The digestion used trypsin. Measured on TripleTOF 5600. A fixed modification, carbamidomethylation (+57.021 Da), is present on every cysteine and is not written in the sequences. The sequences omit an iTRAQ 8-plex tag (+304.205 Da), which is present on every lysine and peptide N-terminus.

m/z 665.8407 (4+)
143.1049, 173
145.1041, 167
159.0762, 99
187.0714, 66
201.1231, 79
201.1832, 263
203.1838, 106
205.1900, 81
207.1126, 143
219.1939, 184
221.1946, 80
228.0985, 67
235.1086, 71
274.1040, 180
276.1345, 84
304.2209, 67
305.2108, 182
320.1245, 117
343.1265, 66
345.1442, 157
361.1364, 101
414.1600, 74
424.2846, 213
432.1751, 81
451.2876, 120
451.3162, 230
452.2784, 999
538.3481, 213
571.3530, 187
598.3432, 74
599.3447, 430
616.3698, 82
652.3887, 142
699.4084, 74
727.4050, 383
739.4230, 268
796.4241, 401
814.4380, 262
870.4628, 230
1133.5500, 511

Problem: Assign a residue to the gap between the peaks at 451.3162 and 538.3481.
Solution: Gap of 87.0319 observed, consistent with residue mass 87.0320 for serine (S).

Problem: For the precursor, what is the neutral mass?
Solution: 2659.334 Da, i.e. (m/z − 1.00728) × 4.

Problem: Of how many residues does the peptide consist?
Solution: 19 residues.

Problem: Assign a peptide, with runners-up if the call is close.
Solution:
1. FFQSFGDLSSADAIMSNSK (very high, 99%)

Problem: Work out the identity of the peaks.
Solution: 451.3162 = y1; 538.3481 = y2; 652.3887 = y3; 739.4230 = y4; 870.4628 = y5; 452.2784 = b1; 599.3447 = b2; 727.4050 = b3; 814.4380 = b4; 1133.5500 = b7; 796.4241 = b4-H2O; 424.2846 = a1; 571.3530 = a2; 699.4084 = a3; 159.0762 = int(SA); 187.0714 = int(AD); 201.1231 = int(LS); 207.1126 = int(SF-CO); 235.1086 = int(SF); 274.1040 = int(SAD); 276.1345 = int(FQ); 320.1245 = int(FGD); 361.1364 = int(SSAD); 305.2108 = tag ion

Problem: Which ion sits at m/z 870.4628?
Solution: m/z 870.4628 is due to y5, that is, the last 5 residues (MSNSK), charge 1+.